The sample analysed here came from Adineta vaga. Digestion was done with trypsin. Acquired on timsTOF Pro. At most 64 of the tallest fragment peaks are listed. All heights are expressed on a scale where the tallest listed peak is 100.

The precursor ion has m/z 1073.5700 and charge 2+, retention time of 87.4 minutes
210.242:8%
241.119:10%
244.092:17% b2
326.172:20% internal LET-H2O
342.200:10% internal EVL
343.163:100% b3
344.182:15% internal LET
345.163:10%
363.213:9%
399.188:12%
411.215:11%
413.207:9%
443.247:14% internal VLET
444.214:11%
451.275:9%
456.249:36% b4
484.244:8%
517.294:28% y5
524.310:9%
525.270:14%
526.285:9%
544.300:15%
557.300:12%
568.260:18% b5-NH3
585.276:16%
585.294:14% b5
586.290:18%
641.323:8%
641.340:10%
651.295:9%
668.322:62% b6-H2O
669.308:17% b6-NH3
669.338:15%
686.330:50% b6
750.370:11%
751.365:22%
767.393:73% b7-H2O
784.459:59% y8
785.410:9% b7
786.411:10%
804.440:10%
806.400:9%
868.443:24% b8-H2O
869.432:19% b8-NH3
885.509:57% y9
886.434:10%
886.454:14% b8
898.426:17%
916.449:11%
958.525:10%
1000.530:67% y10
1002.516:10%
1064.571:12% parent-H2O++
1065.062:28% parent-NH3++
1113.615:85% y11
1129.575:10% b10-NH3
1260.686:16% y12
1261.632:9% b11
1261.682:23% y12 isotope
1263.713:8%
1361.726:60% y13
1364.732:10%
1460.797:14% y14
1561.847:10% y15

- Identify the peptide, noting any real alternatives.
  NEVLETVTFIDTPGILAGEK (confidence 99%)